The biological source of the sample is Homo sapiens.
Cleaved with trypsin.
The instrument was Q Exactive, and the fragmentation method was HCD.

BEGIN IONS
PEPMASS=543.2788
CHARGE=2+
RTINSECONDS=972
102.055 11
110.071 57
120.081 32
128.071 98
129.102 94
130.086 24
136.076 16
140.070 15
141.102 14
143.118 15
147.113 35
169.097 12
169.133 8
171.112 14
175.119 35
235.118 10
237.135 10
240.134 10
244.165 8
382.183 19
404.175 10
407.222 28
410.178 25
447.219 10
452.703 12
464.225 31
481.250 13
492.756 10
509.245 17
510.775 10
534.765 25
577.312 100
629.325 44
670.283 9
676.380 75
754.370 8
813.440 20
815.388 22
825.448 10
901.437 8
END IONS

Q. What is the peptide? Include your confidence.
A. TGNHVLSMAR
Confidence: 99%
Could also be: nothing close

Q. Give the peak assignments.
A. immonium H = 110.071, y1 = 175.119, int HV = 237.135, a4 = 382.183, y7++ = 407.222, b4 = 410.178, b9-H2O++ = 447.219, y4 = 464.225, a5 = 481.250, y9++ = 492.756, b5 = 509.245, precursor-NH3++ = 534.765, y5 = 577.312, y6 = 676.380, y7 = 813.440

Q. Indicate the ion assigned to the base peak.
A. Ion: y5. m/z: 577.312. Corresponds to the last 5 residues (LSMAR), charge 1+.

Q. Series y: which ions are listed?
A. y1, y4, y5, y6, y7 and y9.